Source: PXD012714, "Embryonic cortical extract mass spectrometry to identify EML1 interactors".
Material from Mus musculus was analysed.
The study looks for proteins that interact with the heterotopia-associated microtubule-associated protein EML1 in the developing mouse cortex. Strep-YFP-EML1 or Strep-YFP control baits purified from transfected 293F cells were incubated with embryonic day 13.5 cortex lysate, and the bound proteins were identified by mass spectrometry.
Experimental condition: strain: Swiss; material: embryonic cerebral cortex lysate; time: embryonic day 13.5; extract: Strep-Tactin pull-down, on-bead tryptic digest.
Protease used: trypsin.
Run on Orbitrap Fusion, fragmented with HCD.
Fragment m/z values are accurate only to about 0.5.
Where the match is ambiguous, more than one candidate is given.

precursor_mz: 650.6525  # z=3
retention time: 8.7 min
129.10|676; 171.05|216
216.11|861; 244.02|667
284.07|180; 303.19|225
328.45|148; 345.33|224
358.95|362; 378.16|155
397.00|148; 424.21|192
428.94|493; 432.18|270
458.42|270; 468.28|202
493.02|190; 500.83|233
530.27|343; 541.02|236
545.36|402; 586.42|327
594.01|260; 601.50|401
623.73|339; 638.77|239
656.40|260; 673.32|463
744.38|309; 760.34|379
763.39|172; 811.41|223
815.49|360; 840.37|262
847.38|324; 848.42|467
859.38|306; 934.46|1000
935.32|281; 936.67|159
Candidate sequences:
#1 SKSPADSANGTSSSQLSTPK, 99%
PTMs: none
Chemical formula: C78H132N24O34
Mass error: +1.0 ppm
Explained intensity: 56%
Bond coverage: 12 of 19
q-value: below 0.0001
Protein's organism: Mus musculus
Observed mass: 1948.936 Da
Interpreted peaks: 129.10 (y(1)-H2O) | 216.11 (b(2)) | 244.02 (y(2)) | 303.19 (b(3)) | 345.33 (y(3)) | 424.21 (y(8)++) | 432.18 (y(4)) | 458.42 (b(10)++) | 545.36 (y(5)) | 586.42 (b(6)) | 656.40 (y(6)-NH3 or b(7)-NH3) | 673.32 (y(6) or b(7)) | 744.38 (b(8)) | 760.34 (y(7)) | 840.37 (b(9)-H2O) | 847.38 (y(8)) | 934.46 (y(9)) | 935.32 (y(9) iso1)